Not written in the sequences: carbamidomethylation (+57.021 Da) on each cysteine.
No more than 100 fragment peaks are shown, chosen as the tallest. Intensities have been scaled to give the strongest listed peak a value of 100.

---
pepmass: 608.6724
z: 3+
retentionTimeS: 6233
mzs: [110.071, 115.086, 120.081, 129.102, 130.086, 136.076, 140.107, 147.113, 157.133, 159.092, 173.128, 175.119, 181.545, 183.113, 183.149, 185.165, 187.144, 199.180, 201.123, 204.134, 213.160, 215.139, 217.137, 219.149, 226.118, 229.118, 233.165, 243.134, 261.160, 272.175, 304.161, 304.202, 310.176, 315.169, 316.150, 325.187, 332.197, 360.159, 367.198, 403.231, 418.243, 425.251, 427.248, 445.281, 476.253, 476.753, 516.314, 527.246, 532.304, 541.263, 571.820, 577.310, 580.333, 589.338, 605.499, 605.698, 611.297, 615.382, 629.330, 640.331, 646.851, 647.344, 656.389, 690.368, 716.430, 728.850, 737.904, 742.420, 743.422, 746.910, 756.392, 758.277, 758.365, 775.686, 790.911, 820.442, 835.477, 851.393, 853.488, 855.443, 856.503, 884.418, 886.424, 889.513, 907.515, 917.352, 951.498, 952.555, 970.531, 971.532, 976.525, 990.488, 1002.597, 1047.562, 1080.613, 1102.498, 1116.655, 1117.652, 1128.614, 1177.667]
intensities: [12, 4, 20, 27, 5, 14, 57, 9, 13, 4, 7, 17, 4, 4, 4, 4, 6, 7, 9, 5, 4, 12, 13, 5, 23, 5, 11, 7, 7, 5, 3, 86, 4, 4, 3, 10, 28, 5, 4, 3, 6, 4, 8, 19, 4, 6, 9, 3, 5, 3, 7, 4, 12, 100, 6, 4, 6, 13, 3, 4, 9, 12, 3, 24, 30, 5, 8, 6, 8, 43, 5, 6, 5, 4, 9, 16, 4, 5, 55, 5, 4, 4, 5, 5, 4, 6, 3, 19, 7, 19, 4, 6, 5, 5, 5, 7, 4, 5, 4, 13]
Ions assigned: y1 (175.119) | y2 (304.161) | y3 (403.231) | y4 (516.314) | y5 (615.382) | y6 (716.430) | y7 (853.488) | y7++ (427.248) | y8 (952.555) | y9 (1080.613) | y10 (1177.667) | y10++ (589.338) | y11++ (646.851) | y12++ (690.368) | y13++ (746.910) | y14++ (820.442) | b2 (332.197) | b3 (445.281) | b5 (647.344) | y7-H2O (835.477) | y7-H2O++ (418.243) | y10-H2O++ (580.333) | y13-H2O++ (737.904) | b2-NH3 (315.169) | b5-H2O (629.330) | a1 (157.133) | a2 (304.202) | internal LS-CO (173.128) | internal LS-H2O (183.113) | internal VL-CO (185.165) | internal LS (201.123) | internal VL (213.160) | internal PQ (226.118) | internal VE (229.118) | internal FL-CO (233.165) | internal FL (261.160) | internal LSD (316.150) | internal PQV (325.187) | H immonium (110.071) | F immonium (120.081)
Putative peptide: K(+56.03)FLSDPQVHTVLVER (good, 85%) or (+56.03)-KFLSDPQVHTVLVER (speculative, 5%)
Too few site-determining ions to place the modification firmly.
PTMs: propionylation on K1
Molecular formula: C83H134N22O24
Theoretical neutral mass: 1822.9941 Da
Precursor mass error: +0.7 ppm
Intensity explained: 62%
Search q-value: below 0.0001
Protein match: Cytoplasmic dynein 1 heavy chain 1 (DYNC1H1, Q14204)
Residues: 67-81
Species: Homo sapiens
Measured neutral mass: 1822.995 Da

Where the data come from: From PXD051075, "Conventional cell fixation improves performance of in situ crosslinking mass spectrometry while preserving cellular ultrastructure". Species in the dataset: Escherichia coli and Homo sapiens. Conditions of this sample: strain: A549; material: cells; treatment: no fixation; dose: 1 mM labeling reagent; time: 30 min labeling; medium: Ham's F-12K with 10% FBS. Protein digestion was performed with trypsin. MS/MS on Orbitrap Eclipse, fragmentation by HCD.